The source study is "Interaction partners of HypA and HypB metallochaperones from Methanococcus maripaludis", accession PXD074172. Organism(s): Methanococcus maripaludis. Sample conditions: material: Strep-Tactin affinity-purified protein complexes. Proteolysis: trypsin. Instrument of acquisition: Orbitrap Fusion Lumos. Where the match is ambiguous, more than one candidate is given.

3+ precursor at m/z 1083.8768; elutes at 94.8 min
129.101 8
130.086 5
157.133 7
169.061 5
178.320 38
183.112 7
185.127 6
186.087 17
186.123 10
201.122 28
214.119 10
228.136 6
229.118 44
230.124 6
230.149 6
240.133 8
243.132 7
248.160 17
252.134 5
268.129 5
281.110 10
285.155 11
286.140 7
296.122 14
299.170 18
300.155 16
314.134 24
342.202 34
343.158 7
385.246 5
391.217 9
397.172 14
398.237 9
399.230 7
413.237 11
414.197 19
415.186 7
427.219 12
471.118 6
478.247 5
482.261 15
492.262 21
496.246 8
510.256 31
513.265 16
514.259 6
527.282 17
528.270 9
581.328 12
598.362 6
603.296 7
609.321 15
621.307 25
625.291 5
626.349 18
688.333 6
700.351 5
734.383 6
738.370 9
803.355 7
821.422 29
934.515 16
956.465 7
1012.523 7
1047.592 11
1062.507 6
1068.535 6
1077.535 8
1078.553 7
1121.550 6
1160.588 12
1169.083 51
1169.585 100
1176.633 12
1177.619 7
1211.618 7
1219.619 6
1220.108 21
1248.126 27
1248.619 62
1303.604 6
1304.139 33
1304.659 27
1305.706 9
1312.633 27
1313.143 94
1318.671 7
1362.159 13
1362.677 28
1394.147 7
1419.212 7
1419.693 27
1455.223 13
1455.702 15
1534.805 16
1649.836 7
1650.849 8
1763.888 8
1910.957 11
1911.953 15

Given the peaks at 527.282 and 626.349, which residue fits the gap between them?
Gap: 99.067 | Match: valine (V) | Residue mass: 99.068

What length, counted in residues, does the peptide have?
Peptide length = 29 residues.

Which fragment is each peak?
248.160 y2 | 391.217 y3 | 492.262 y4 | 621.307 y5 | 734.383 y6 | 821.422 y7 | 934.515 y8 | 1047.592 y9 | 1176.633 y10 | 1534.805 y13 | 1649.836 y14 | 1763.888 y15 | 1910.957 y16 | 1012.523 y17 2+ | 1169.083 y20 2+ | 1219.619 y21 2+ | 1248.126 y22 2+ | 1312.633 y23 2+ | 1362.159 y24 2+ | 1419.212 y25 2+ | 229.118 b2 | 342.202 b3 | 413.237 b4 | 527.282 b5 | 626.349 b6 | 129.101 y1-H2O | 130.086 y1-NH3 | 230.149 y2-H2O | 603.296 y5-H2O | 1068.535 y18-NH3 2+ | 1160.588 y20-NH3 2+ | 1304.139 y23-NH3 2+ | 510.256 b5-NH3 | 609.321 b6-NH3 | 738.370 b7-NH3 | 201.122 a2 | 385.246 a4 | 268.129 int. VEG-H2O | 285.155 int. ANV | 286.140 int. VEG | 296.122 int. PSE-H2O | 299.170 int. IAN | 300.155 int. DIA | 314.134 int. PSE | 343.158 int. NVE | 398.237 int. IANV | 414.197 int. DIAN | 427.219 int. PSEI | 688.333 int. PSEIFN | 1169.585 y20 2+ isotope | 1248.619 y22 2+ isotope | 1650.849 y14 isotope | 1911.953 y16 isotope

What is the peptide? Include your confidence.
- LDIANVEGTPSEIFNDTEKELLSIETE[Methyl]TK (0.85)